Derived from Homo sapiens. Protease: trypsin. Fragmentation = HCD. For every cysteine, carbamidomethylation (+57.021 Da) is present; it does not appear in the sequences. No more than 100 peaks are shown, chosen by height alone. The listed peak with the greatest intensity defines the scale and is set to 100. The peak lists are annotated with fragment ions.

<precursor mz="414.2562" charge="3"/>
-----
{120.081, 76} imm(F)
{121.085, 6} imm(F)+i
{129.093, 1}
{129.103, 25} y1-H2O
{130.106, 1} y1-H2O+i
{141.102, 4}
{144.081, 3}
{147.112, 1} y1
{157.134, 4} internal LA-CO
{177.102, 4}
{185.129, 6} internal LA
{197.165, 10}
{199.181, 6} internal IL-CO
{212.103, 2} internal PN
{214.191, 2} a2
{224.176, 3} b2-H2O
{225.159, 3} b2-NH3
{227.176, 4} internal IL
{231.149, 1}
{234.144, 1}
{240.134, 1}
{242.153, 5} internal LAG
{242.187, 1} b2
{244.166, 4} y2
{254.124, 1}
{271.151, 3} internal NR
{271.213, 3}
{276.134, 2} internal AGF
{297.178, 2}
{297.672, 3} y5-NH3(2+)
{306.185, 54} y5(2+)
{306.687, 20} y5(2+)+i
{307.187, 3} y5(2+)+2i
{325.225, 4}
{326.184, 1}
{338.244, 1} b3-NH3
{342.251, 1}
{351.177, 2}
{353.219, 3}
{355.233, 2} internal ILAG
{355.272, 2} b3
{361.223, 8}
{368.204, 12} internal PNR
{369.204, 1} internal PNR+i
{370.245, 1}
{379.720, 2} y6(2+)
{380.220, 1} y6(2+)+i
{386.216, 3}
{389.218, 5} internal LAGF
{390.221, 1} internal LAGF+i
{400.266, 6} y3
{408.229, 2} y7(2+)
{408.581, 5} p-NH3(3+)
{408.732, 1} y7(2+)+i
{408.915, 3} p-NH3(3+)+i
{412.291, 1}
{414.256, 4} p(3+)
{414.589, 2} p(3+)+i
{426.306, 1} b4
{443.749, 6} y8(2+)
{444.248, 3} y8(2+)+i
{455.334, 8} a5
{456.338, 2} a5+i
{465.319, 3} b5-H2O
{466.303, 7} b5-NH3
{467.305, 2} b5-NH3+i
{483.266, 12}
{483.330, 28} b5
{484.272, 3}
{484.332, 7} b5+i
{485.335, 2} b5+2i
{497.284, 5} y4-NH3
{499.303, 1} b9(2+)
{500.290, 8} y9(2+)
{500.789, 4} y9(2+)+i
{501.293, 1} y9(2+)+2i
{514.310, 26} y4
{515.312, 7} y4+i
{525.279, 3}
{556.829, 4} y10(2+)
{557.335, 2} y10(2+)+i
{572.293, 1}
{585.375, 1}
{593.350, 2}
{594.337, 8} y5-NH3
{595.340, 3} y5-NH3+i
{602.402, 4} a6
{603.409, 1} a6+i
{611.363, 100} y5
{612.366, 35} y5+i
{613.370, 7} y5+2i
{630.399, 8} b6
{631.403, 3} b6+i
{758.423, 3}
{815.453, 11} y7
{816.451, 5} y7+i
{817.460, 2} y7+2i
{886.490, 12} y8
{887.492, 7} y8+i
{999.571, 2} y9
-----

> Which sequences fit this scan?
KILAGFPNRPK [0.99]